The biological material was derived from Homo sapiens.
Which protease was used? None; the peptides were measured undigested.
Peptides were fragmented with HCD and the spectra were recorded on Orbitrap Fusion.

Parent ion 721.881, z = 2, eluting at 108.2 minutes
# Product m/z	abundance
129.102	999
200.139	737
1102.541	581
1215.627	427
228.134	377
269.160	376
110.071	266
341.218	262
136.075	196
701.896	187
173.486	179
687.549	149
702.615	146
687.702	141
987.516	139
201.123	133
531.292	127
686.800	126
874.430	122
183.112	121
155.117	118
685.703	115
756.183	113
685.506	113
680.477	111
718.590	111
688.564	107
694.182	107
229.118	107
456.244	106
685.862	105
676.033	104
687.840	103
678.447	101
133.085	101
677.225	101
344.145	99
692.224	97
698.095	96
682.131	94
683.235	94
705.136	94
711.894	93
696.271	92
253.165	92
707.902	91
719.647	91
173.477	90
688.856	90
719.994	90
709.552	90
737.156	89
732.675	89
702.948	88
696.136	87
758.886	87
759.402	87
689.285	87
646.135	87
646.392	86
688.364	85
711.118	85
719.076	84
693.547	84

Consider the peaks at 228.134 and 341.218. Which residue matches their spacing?
A residue mass of 113.084, that of leucine or isoleucine (L/I), matches the observed gap of 113.084.

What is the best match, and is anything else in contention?
NLIDLDDLYVHL
ID confidence: almost certain
Next best: -

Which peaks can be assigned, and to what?
| m/z | ion |
|---|---|
| 269.16 | y2 +HL |
| 531.29 | y4 +YV |
| 759.40 | y6 +DL |
| 874.43 | y7 +D |
| 987.52 | y8 +L |
| 1102.54 | y9 +D |
| 1215.63 | y10 +I |
| 228.13 | b2 +NL |
| 341.22 | b3 +I |
| 456.24 | b4 +D |
| 200.14 | a2 |
| 344.15 | int DLD |
| 110.07 | immonium H |
| 136.08 | immonium Y |

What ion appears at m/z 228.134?
m/z 228.134 represents b2, namely the first 2 residues (NL), charge 1+.

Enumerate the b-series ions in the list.
b2, b3 and b4.

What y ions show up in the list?
y2, y4, y6, y7, y8, y9 and y10.